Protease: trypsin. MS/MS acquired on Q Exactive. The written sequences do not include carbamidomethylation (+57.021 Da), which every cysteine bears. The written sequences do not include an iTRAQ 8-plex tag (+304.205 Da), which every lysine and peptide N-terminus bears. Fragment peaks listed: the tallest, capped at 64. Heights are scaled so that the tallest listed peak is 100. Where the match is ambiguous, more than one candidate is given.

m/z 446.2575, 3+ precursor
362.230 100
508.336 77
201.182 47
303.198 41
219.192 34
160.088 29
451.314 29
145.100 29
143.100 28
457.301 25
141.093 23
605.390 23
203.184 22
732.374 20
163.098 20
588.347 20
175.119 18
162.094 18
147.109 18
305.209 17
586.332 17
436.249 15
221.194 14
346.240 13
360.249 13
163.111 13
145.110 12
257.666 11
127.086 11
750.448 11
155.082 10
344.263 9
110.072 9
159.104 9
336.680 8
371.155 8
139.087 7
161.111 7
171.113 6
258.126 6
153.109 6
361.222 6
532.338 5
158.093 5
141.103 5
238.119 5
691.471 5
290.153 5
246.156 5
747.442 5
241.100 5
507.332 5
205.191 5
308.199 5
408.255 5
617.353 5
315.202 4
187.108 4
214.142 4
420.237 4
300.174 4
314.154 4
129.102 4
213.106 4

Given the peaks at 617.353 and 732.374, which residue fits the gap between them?
Measured gap 115.021 versus residue mass 115.027: a match to aspartate (D).

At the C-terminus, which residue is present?
K = lysine.

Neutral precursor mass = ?
Result 1335.751 Da; calc: (m/z − 1.00728) × 3.

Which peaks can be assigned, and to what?
mz,ion
246.16,y2-17^2+
303.20,y3^2+
305.21,cleaved tag
362.23,b1
371.16,int PTGD
451.31,y1
508.34,y2
532.34,a3
605.39,y3
617.35,b4
732.37,b5

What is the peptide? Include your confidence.
1) GPTGDPGK, highly likely

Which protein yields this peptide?
Collagen alpha-2(I) chain (COL1A2, P08123), residues 499 to 506.